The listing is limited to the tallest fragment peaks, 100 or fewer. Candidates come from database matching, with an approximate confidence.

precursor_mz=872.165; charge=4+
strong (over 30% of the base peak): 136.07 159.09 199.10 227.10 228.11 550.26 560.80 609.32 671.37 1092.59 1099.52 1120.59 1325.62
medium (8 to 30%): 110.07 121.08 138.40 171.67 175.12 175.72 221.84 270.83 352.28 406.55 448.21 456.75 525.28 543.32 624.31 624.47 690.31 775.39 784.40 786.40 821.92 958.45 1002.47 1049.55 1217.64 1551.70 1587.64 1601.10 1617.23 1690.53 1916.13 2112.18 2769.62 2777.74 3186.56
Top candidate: [TMT6plex]-RGVPGSEHAPPPSSWYPEPEPSEDQPSALR (prob. 0.90)
Formula: C151[13C]4H230N41[15N]O50; Theoretical neutral mass: 3484.6851 Da; Intensity explained: 71%; Backbone bonds with an ion: 12 of 29; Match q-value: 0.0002; Precursor neutral mass: 3484.631 Da; Order not fixed by the main ion series: R1-E7, P11-Y16, P17-E18, P19-E20, S22-E23, P26-L29
Peak labels: 110.07 -> immonium H, 136.07 -> immonium Y, 159.09 -> immonium W, 175.12 -> y(1), 199.10 -> int(PE-CO), 227.10 -> int(PE), 406.55 -> b(10) 3+, 456.75 -> b(7) 2+, 525.28 -> b(8) 2+, 543.32 -> y(5), 550.26 -> y(10) 2+, 560.80 -> b(9) 2+, 609.32 -> b(10) 2+, 671.37 -> y(6), 784.40 -> b(14)-H2O 2+, 786.40 -> y(7), 1002.47 -> y(9), 1049.55 -> b(8), 1092.59 -> a(9), 1099.52 -> y(10), 1120.59 -> b(9), 1217.64 -> b(10), 1325.62 -> y(12), 1551.70 -> y(14)

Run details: Species of origin: Mus musculus. The sample: run type: fraction series; material: striatum; mixed conditions: vehicle + L-dopa and sitagliptin + L-dopa; fraction: fraction 09. Digest: trypsin. Mass spectrometer: Orbitrap Exploris 240. Fragmentation method: HCD.